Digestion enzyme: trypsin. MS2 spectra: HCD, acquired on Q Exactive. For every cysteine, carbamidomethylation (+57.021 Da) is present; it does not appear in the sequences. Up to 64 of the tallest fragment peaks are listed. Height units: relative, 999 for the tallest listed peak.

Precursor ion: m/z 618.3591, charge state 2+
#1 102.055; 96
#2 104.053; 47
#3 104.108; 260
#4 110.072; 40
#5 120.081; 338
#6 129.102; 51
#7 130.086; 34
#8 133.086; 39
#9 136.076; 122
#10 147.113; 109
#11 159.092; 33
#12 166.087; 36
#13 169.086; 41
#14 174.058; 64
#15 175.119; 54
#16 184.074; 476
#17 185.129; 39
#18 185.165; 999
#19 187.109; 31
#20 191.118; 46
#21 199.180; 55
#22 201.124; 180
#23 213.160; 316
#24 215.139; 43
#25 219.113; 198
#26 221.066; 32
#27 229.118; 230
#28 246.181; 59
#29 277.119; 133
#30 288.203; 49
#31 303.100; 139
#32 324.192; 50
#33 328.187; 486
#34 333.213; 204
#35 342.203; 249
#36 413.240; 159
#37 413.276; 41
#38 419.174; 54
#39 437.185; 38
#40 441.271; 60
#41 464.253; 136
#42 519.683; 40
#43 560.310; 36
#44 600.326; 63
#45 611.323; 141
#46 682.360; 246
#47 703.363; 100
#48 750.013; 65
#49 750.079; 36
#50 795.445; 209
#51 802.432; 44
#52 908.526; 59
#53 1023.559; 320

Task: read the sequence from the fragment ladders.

With m/z 618.3591 and charge 2+, the precursor has a neutral mass of 1234.704 Da.

With water plus a proton (19.018) as the starting point, the y ladder from the C-terminus reads:
y1 147.113: +128.095 = K
y2 246.181: +99.068 = V
y3 333.213: +87.032 = S
y4 464.253: +131.040 = M
y5 611.323: +147.070 = F
y6 682.360: +71.037 = A
y7 795.445: +113.085 = L/I
y8 908.526: +113.081 = L/I
y9 1023.559: +115.033 = D
From the last y ion to the intact peptide (MH+): 212.15 = a gap that could be L/I + V

b series, reading in from the N-terminus, initial value a proton (1.007):
b2 213.160: +212.153 = a gap that could be L/I + V
b3 328.187: +115.027 = D
b4 441.271: +113.084 = L/I

Reading, N- to C-terminus: (212.153 Da)DLLAFMSVK (unresolved stretches are given as masses). Leu and Ile weigh the same, so both are written L.

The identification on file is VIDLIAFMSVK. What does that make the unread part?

VI accounts for the 212.153 gap (calc. 212.152).
Whole peptide: calculated 1234.700 Da, measured 1234.704.

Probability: 0.99
Annotated peaks: 147.113 is y1 +K; 246.181 is y2 +V; 333.213 is y3 +S; 464.253 is y4 +M; 611.323 is y5 +F; 682.360 is y6 +A; 795.445 is y7 +I; 908.526 is y8 +L; 1023.559 is y9 +D; 213.160 is b2 +VI; 328.187 is b3 +D; 441.271 is b4 +L; 129.102 is y1-H2O; 130.086 is y1-NH3; 560.310 is y10-NH3(2+); 185.165 is a2; 413.276 is a4; 185.129 is internal IA; 187.109 is internal SV; 191.118 is internal AF-CO; 201.124 is internal ID-CO; 219.113 is internal AF; 229.118 is internal ID; 342.203 is internal IDL; 413.240 is internal DLIA; 437.185 is internal AFMS; 104.053 is M immonium; 120.081 is F immonium